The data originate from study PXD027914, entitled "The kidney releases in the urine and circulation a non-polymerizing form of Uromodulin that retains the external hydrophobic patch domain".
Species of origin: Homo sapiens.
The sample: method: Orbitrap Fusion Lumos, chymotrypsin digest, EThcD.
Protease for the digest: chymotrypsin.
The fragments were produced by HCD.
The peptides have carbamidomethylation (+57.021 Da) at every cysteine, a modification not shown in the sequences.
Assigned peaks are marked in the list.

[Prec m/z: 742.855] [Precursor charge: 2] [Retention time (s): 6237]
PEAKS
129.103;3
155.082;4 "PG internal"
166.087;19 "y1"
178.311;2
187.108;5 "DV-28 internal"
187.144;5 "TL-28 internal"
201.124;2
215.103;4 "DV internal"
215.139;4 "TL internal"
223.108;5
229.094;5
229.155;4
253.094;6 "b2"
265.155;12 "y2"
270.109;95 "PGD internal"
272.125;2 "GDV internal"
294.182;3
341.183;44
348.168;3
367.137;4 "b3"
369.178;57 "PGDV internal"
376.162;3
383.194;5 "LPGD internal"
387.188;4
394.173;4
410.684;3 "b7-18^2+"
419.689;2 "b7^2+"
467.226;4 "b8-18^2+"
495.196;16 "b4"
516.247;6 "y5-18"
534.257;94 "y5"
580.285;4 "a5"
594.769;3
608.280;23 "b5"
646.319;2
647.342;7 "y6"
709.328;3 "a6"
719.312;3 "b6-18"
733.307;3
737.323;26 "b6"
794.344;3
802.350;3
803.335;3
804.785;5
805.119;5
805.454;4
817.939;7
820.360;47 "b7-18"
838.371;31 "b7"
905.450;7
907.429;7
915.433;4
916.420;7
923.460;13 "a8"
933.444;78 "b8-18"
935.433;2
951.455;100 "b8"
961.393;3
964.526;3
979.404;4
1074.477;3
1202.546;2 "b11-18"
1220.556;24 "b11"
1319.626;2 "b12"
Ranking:
* DHNQLETLPGDVF	99%
Modified residues: none
Chemical formula: C65H97N17O23
Calculated monoisotopic mass: 1483.6943 Da
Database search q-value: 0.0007
Protein: Platelet glycoprotein V (GP5, P40197)
Precursor neutral mass: 1483.695 Da
Order taken from the database: D1-H2, P9-D11
Probable second peptide in the scan: GGGGFGGGGFGGGGIGGGGF, 2+, precursor 743.33. Ions: 223.108 y2; 229.094 b4; 376.162 b5; 394.173 y5; 979.404 b14